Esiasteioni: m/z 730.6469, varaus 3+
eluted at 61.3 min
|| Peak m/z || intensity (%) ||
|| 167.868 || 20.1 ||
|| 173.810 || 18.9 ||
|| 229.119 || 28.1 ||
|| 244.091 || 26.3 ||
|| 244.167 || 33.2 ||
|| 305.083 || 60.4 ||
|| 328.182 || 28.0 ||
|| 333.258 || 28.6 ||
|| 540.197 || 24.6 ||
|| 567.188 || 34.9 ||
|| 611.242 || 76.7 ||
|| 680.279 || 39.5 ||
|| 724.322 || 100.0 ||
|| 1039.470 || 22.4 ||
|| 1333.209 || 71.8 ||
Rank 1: C(cam)STM(ox)AILDAGDSDILADQQQ with a sodium ion in place of a proton (+21.982 Da); the site is not settled
Confidence: 40%
Neutral mass: 2188.919 Da
Peaks accounted for: {"229.119": "int(LD)", "244.091": "int(DAG)", "540.197": "y(4)", "567.188": "b(5)", "611.242": "y(5)", "680.279": "b(6)", "724.322": "y(6)", "1039.470": "y(9)"}

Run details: Sample source (organism): Sordaria macrospora. Sample details: genotype: wild type; medium: SWG medium. Peptides were produced with trypsin as the protease. Fragmentation by HCD; spectra measured on Q Exactive HF.